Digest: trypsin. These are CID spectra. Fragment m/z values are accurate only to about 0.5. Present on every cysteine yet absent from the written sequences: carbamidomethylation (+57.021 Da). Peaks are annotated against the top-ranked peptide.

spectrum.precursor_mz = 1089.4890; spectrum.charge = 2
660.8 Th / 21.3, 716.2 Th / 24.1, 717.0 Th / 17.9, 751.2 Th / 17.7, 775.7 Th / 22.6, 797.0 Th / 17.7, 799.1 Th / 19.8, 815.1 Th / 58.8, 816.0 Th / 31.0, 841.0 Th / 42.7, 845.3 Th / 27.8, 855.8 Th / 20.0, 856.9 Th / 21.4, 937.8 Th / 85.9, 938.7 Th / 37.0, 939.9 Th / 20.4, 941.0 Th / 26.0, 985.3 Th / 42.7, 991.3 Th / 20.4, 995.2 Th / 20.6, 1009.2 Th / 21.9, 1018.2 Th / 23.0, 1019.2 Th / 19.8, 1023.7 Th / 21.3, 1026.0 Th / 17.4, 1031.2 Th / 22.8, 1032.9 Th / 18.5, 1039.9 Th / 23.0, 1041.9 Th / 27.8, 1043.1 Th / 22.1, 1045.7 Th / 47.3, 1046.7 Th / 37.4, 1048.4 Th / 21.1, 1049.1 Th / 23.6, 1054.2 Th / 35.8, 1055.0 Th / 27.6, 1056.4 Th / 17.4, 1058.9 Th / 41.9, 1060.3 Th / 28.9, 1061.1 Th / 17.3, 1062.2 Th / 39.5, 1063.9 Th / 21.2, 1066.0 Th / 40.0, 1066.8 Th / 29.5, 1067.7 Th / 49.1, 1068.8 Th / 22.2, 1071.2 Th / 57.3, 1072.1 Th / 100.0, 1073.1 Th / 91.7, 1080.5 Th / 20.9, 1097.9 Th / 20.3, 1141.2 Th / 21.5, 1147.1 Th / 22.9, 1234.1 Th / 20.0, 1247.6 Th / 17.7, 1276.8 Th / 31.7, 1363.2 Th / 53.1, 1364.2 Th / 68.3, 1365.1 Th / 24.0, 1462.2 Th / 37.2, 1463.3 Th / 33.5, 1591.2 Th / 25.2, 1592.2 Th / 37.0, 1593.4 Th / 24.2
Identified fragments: 1018.2 y9, 1147.1 y10, 1363.2 y12, 1462.2 y13, 937.8 y17^2+, 995.2 y18^2+, 1023.7 y19^2+, 716.2 b7, 815.1 b8, 1031.2 b10, 797.0 b8-18, 1080.5 precursor-18^2+, 816.0 b8 isotope, 1463.3 y13 isotope
Sequence: MGDPSVEVSEENQDAAQMLK (prob. 90%)
Modified residues: none
Calculated monoisotopic mass: 2176.9616 Da
Precursor mass error: +0.8 ppm
Neutral mass: 2176.963 Da
Residues whose order the peaks leave open: P4-E7, S9-E10, N12-K20